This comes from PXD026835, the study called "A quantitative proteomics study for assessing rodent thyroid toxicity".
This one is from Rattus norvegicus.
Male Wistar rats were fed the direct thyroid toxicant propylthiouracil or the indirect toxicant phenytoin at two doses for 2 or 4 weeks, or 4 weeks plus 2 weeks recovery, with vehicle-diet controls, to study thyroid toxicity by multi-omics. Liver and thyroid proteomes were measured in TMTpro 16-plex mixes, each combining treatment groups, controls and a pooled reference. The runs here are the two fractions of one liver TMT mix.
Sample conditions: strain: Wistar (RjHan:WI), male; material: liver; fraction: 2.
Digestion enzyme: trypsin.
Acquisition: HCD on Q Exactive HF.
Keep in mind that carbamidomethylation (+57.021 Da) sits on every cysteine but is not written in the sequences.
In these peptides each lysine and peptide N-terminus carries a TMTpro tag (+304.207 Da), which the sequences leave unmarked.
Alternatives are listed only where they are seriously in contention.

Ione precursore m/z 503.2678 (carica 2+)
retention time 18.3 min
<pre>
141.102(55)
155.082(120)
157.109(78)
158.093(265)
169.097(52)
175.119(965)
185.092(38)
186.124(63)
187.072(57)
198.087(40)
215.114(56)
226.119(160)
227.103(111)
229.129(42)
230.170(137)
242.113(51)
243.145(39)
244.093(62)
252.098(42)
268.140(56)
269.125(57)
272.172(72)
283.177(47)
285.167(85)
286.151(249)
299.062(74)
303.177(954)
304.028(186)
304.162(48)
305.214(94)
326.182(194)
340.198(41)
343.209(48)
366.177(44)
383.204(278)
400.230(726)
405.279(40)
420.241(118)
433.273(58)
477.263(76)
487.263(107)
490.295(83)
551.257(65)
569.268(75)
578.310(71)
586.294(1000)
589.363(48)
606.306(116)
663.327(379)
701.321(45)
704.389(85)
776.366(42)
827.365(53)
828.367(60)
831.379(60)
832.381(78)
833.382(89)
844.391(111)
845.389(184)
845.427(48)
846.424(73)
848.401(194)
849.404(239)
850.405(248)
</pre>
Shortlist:
- DGEGPAR [confident]
PTMs: only the fixed ones | Elemental formula: C35[13C]7H69N11[15N]2O15 | Intensity explained: 53% | Protein match: Inactive C-alpha-formylglycine-generating enzyme 2 (Sumf2, A6J0P7) | Protein positions: 56-62 | Precursor neutral mass: 1004.521 Da
Explained peaks:
* 175.119 = y1
* 343.209 = y3
* 400.230 = y4
* 586.294 = y6
* 420.241 = b1
* 477.263 = b2
* 606.306 = b3
* 663.327 = b4
* 157.109 = y1-H2O
* 158.093 = y1-NH3
* 229.129 = y2-NH3
* 326.182 = y3-NH3
* 383.204 = y4-NH3
* 569.268 = y6-NH3
* 578.310 = a3
* 141.102 = internal-PA-CO
* 155.082 = internal-GP
* 169.097 = internal-PA
* 187.072 = internal-GE
* 226.119 = internal-GPA
* 244.093 = internal-GEG
* 305.214 = intact tag